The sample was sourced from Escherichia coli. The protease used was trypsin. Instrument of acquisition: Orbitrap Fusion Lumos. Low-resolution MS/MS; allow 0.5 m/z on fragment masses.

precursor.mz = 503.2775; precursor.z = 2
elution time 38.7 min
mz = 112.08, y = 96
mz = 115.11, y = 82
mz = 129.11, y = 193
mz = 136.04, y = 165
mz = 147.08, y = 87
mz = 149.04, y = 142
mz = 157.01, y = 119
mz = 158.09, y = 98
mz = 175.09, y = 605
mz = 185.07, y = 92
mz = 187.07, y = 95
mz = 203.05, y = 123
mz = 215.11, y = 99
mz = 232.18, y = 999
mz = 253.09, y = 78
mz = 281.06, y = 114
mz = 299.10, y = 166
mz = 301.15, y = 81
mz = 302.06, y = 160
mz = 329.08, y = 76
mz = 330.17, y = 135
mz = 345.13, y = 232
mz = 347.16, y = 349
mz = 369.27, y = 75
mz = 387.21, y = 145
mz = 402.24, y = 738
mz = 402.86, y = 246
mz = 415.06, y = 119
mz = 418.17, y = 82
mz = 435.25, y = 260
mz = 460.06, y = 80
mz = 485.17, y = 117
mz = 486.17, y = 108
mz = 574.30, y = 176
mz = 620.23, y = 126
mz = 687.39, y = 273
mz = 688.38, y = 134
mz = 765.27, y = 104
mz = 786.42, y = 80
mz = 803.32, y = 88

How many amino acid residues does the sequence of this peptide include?
8 residues long.

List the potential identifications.
* SDVLRPYR: almost certain

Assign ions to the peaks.
136.04 immonium Y, 157.01 y1-H2O, 175.09 y1 or a2, 185.07 b2-H2O, 203.05 b2, 302.06 b3, 387.21 a4, 402.24 y6++, 415.06 b4, 418.17 y3-NH3, 435.25 y3, 460.06 y7++, 574.30 y4-NH3, 687.39 y5-NH3, 688.38 y5-NH3 M+1, 786.42 y6-NH3

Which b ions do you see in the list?
b2, b3 and b4.

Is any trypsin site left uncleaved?
No site was missed.